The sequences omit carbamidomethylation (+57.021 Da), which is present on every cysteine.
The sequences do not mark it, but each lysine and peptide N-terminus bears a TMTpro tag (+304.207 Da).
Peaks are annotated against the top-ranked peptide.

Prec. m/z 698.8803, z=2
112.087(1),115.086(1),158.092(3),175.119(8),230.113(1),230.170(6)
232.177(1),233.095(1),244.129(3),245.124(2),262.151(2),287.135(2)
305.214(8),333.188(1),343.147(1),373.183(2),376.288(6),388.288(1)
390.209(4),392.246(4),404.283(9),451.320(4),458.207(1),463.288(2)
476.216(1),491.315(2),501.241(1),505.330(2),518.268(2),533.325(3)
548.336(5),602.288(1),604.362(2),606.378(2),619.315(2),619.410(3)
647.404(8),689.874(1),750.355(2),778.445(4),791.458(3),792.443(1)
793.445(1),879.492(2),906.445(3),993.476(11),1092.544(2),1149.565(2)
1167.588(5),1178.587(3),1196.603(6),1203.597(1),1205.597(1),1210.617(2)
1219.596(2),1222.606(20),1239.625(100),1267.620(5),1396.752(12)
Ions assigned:
175.119 y1 +R
262.151 y2 +S
333.188 y3 +A
390.209 y4 +G
518.268 y5 +Q
619.315 y6 +T
750.355 y7 +M
906.445 y9 +GV
993.476 y10 +S
404.283 b1 +V
491.315 b2 +S
548.336 b3 +G
647.404 b4 +V
778.445 b5 +M
879.492 b6 +T
158.092 y1-NH3
245.124 y2-NH3
373.183 y4-NH3
501.241 y5-NH3
602.288 y6-NH3
376.288 a1
619.410 a4
689.874 precursor-H2O²⁺
1396.752 precursor
244.129 int(SGV)
287.135 int(TQG)
112.087 immonium R-NH3
305.214 cleaved tag
Candidate: VSGVMTQGASR
Estimated probability: 99%
Other possibilities: none close
Molecular formula: C51[13C]7H102N16[15N]2O19S
Monoisotopic mass: 1395.7465 Da
Precursor mass error: -0.3 ppm
Share of listed intensity explained: 37%
Cleavages seen: 10 of 10
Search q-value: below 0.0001
Observed mass: 1395.746 Da
Order not shown by the fragments: none

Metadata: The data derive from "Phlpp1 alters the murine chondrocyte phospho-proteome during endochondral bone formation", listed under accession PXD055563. In terms of species, the sample is from Mus musculus. Conditions of this sample: material: chondrocytes; extract: total protein (unenriched); fraction: 06. The protease used was trypsin. The mass spectrometer was Orbitrap Fusion Lumos.